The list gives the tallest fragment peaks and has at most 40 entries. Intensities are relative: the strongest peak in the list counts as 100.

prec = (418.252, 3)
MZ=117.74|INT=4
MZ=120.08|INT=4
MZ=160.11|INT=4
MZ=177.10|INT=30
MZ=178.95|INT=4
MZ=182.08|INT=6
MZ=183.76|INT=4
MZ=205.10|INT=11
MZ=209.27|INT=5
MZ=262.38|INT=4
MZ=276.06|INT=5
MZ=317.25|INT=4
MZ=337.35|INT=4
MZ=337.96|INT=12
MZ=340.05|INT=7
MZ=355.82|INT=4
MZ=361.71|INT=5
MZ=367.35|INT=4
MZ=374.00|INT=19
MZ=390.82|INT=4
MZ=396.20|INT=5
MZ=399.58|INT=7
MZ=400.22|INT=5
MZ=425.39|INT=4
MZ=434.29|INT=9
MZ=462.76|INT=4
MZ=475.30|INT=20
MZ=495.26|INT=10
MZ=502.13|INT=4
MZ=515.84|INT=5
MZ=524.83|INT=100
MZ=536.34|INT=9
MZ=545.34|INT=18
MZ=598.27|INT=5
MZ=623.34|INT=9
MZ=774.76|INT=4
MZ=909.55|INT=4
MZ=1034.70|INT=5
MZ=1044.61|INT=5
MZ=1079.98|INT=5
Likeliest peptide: GFVKVVKNKAY [0.99]
Modified residues: none
Formula: C60H97N15O14
Calculated mass: 1251.7339 Da
Share of listed intensity explained: 54%
Order not shown by the fragments: G1-F2, K4-V5, N8-A10
Peak assignments: 120.08 imm(F), 177.10 a2, 182.08 y1, 205.10 b2, 361.71 y6^2, 475.30 y8^2, 495.26 y4, 524.83 y9^2, 536.34 b10^2, 623.34 y5

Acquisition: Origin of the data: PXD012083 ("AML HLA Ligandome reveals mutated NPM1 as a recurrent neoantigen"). The sample is from Homo sapiens. The sample: material: peripheral blood mononuclear cells; clinical group: acute myeloid leukemia; extract: HLA-bound peptides (immunoprecipitation). No protease step here; the peptides were measured undigested. Peptide fragmentation: CID.